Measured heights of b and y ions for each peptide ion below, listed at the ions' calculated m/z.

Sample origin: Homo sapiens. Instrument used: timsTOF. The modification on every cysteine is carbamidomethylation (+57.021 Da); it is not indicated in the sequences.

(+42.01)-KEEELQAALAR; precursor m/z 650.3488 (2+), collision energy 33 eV
300.1554 52 b2
359.2401 66 y3
429.1980 8 b3
430.2773 58 y4
501.3144 65 y5
558.2406 100 b4
629.3729 46 y6
671.3246 42 b5
742.4570 68 y7
870.4203 28 b7
871.4996 47 y8
941.4575 72 b8
1000.5422 69 y9
1129.5848 48 y10

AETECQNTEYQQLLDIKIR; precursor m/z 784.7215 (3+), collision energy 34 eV
302.1347 66 b3
416.2980 54 y3
431.1772 18 b4
435.7922 65 y7++
499.8215 43 y8++
529.3820 53 y4
591.2079 36 b5
644.4090 39 y5
645.3824 55 y10++
719.2665 37 b6
757.4930 47 y6
760.4276 48 y12++
817.4490 82 y13++
833.3094 21 b7
870.5771 36 y7
881.4783 39 y14++
934.3571 44 b8
961.4937 24 y15++
998.6357 35 y8
1026.0149 72 y16++
1063.3997 40 b9
1076.5388 100 y17++
1141.0601 45 y18++

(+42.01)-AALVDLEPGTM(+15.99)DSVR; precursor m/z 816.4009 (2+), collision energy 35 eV
361.2194 27 y3
397.2445 23 b4
476.2463 18 y4
623.2817 23 y5
724.3294 8 y6
781.3509 24 y7
878.4036 100 y8
1007.4462 71 y9
1009.5201 5 b10
1120.5303 32 y10
1235.5573 22 y11
1334.6256 9 y12
1447.7097 13 y13

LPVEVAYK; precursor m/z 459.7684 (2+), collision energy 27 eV
310.1761 32 y2
381.2133 36 y3
480.2816 39 y4
609.3243 45 y5
609.3607 36 b6
708.3926 79 y6
805.4454 100 y7

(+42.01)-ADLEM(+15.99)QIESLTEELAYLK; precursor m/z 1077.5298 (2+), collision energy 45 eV
260.1969 54 y2
342.1660 47 b3
423.2602 67 y3
471.2086 100 b4
494.2973 51 y4
607.3813 17 y5
618.2440 93 b5
736.4240 33 y6
746.3026 71 b6
859.3866 57 b7
865.4666 49 y7
966.5142 33 y8
988.4292 6 b8
1075.4612 27 b9
1079.5983 26 y9
1166.6304 31 y10
1188.5453 7 b10
1289.5930 14 b11
1295.6730 13 y11
1408.7570 42 y12
1536.8156 16 y13
1683.8510 6 y14

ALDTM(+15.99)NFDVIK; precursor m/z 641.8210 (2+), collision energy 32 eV
300.1554 52 b3
359.2653 42 y3
401.2031 53 b4
474.2922 52 y4
548.2385 44 b5
735.4036 49 y6
882.4390 61 y7
924.3768 45 b8
983.4866 78 y8
1023.4452 63 b9
1098.5135 100 y9
1136.5293 8 b10
1211.5977 33 y10

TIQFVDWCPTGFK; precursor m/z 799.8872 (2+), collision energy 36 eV
215.1390 28 b2
294.1812 41 y2
343.1976 46 b3
452.2504 22 y4
490.2660 62 b4
549.3031 41 y5
589.3344 26 b5
704.3614 32 b6
709.3338 64 y6
890.4407 18 b7
895.4131 69 y7
1010.4400 100 y8
1050.4713 3 b8
1109.5084 57 y9
1256.5769 33 y10
1384.6354 24 y11

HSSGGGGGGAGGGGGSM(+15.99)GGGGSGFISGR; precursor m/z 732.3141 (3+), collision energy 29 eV
319.1725 71 y3
447.7250 26 y10++
477.1946 67 b14++
483.1946 64 b6
549.2214 55 b16++
549.7535 57 y12++
579.3250 51 y5
622.7391 59 b17++
636.3464 43 y6
650.2910 58 y15++
654.2590 61 b9
707.3124 42 y17++
708.2713 69 b20++
723.3784 46 y7
725.2961 51 b10
735.8231 60 y18++
736.7820 61 b21++
780.2980 100 b22++
780.3999 34 y8
782.3176 19 b11
808.8088 55 b23++
837.4213 25 y9
839.3391 40 b12
894.4428 39 y10
938.8850 75 b25++
951.4643 89 y11
953.3820 54 b14
1010.4034 31 b15
1098.4996 44 y12
1244.4709 45 b17
1358.5138 7 b19
1413.6176 39 y17

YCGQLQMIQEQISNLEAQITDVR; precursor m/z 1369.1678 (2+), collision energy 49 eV
274.1874 99 y2
490.2620 83 y4
603.3461 62 y5
622.2654 44 b5
731.4046 100 y6
881.3644 24 b7
931.4843 62 y8
994.4485 19 b8
1044.5684 60 y9
1245.6433 56 y11
1379.6083 23 b11
1693.7672 27 b14

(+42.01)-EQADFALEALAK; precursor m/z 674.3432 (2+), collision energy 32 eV
300.1190 71 b2
331.2340 46 y3
371.1561 54 b3
402.2711 46 y4
486.1831 52 b4
531.3137 50 y5
633.2515 41 b5
644.3978 68 y6
704.2886 17 b6
715.4349 100 y7
817.3727 21 b7
862.5033 59 y8
946.4153 59 b8
977.5302 87 y9
1048.5674 81 y10
1176.6260 34 y11

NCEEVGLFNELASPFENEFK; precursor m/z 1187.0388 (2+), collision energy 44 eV
294.1812 74 y2
533.1660 35 b4
537.2667 38 y4
632.2344 100 b5
666.3093 69 y5
689.2559 38 b6
802.3400 75 b7
910.4305 32 y7
949.4084 66 b8
997.4625 44 y8
1063.4513 45 b9
1068.4996 8 y9
1305.5780 49 b11
1376.6151 36 b12
1424.6692 44 y12
1463.6471 68 b13
1571.7377 29 y13

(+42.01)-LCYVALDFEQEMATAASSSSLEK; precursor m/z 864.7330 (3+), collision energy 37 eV
316.1326 41 b2
389.2395 33 y3
476.2715 36 y4
479.1959 35 b3
490.7484 40 y10++
526.2669 59 y11++
563.3035 40 y5
578.2643 41 b4
649.3014 100 b5
650.3356 26 y6
737.3676 34 y7
762.3855 44 b6
808.4047 40 y8
877.4124 36 b7
879.4418 43 y9
972.4488 30 y18++
980.4895 62 y10
1024.4808 24 b8
1051.5266 41 y11
1057.5016 41 y20++
1153.5234 10 b9
1182.5671 45 y12
1281.5820 29 b10
1311.6096 27 y13
1439.6682 31 y14
1568.7108 22 y15

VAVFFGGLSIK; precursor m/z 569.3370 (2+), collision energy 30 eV
270.1812 54 b3
347.2289 100 y3
517.3344 53 y5
574.3559 58 y6
721.4243 96 y7
868.4927 31 y8
878.4771 46 b9
967.5612 43 y9
1038.5983 50 y10